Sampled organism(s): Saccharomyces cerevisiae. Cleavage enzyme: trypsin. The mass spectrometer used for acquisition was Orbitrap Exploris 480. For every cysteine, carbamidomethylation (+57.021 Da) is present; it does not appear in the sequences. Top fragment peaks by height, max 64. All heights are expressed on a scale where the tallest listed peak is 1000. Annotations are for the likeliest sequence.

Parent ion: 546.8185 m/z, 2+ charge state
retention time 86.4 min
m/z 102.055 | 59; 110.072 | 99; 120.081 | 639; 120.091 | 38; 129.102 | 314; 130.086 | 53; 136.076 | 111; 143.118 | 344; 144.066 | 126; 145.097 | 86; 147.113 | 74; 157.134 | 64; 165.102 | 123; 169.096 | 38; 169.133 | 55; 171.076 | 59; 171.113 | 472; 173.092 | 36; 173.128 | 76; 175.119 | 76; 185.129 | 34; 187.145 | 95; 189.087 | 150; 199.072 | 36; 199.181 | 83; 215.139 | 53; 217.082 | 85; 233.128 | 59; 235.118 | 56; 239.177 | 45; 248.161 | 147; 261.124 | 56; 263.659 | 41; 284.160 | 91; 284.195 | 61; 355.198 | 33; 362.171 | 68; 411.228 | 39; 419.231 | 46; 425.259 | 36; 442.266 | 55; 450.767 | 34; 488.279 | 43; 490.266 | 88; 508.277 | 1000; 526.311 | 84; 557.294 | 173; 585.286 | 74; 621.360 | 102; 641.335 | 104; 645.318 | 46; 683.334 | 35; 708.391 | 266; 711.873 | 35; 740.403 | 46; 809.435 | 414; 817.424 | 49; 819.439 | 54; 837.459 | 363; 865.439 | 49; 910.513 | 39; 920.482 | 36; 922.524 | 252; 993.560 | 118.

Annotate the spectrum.
y1 +K: 147.113
y2 +T: 248.161
y3 +Y: 411.228
y4 +P: 508.277
y5 +I: 621.360
y6 +S: 708.391
y7 +T: 809.435
y8 +L: 922.524
y9 +A: 993.560
b2 +VA: 171.113
b3 +L: 284.195
y1-H2O: 129.102
y1-NH3: 130.086
y4-H2O: 490.266
y9-H2O++: 488.279
a2: 143.118
int(AL-CO): 157.134
int(TS-H2O): 171.076
int(AL): 185.129
int(LT-CO): 187.145
int(TS): 189.087
int(LT): 215.139
int(PY-CO): 233.128
int(PY): 261.124
int(PYT): 362.171
imm. Y: 136.076

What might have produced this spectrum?
#1 VALTSIPYTK (prob. 99%)